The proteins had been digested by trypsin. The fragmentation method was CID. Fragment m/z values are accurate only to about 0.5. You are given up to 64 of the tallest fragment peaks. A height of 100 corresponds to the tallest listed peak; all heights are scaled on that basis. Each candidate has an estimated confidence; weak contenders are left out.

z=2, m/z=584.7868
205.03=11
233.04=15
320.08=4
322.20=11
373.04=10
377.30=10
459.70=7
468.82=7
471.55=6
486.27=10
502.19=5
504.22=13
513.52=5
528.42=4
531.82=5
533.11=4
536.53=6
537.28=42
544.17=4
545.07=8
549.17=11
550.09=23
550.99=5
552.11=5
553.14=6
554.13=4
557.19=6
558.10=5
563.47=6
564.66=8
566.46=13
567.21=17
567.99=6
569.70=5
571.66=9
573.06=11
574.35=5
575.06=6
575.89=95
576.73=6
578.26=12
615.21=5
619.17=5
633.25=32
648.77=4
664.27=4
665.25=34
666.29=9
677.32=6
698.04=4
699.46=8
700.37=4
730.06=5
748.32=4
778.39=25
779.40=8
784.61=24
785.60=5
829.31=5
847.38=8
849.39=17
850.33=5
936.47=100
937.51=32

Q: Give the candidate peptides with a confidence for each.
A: TMSALDEVFR, 99%

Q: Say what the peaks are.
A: 322.20 [y2], 665.25 [y5], 778.39 [y6], 849.39 [y7], 936.47 [y8], 233.04 [b2], 320.08 [b3], 504.22 [b5], 619.17 [b6], 748.32 [b7], 847.38 [b8], 373.04 [b4-H2O], 486.27 [b5-H2O], 829.31 [b8-H2O], 205.03 [a2], 575.89 [precursor-H2O++], 666.29 [y5 isotope], 779.40 [y6 isotope], 850.33 [y7 isotope], 937.51 [y8 isotope]